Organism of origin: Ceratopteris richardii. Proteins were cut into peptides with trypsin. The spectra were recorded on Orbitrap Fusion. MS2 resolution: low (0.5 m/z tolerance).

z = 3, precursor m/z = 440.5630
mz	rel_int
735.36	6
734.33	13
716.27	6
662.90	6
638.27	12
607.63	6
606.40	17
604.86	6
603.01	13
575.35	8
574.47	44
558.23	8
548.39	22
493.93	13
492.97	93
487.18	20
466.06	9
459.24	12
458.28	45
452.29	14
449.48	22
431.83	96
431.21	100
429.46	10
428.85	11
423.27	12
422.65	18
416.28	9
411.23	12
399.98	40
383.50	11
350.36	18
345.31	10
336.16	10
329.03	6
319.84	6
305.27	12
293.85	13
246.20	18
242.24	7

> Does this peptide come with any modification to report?
Nope.

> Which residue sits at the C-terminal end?
Arginine, R.

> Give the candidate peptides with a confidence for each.
DGYWVLKPDAR
Est. probability: 99%

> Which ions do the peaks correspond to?
246.20 = y2 | 293.85 = y5 2+ | 329.03 = y8 3+ | 336.16 = b3 | 350.36 = y6 2+ | 383.50 = y9 3+ | 399.98 = y7 2+ | 431.83 = b7 2+ | 458.28 = y4 | 459.24 = y4 iso1 | 492.97 = y8 2+ | 574.47 = y9 2+ | 603.01 = y10 2+ | 716.27 = b6-H2O | 734.33 = b6 | 735.36 = b6 iso1

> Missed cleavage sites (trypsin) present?
No site was missed.

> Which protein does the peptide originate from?
Ferredoxin--nitrite reductase, chloroplastic (KP509_19G051000, A0A8T2SM98), residues 103 to 113.

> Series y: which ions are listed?
y2, y4, y5, y6, y7, y8, y9 and y10.